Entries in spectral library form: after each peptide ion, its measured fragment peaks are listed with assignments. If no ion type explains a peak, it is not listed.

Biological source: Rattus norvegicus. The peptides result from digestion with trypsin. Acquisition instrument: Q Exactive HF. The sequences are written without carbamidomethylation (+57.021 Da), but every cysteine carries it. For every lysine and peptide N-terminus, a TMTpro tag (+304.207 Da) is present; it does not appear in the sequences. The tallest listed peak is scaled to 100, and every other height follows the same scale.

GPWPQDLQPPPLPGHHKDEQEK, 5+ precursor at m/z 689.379
110.071 10 immonium H
159.092 6 immonium W
195.113 5 internal-PP
226.119 15 internal-PQ
305.214 7 intact tag
341.146 50 internal-PQD
362.236 19 b1
405.250 6 internal-PPPL
451.320 12 y1
454.230 6 internal-PQDL
582.288 6 internal-PQDLQ
617.373 53 a3
645.368 100 b3
837.465 6 y4
985.507 16 b6
1226.660 6 b8
1384.795 8 y6
1521.852 14 y7
1812.985 61 y10
2023.123 31 y12
2120.176 60 y13
2217.229 23 y14
P(correct): 0.99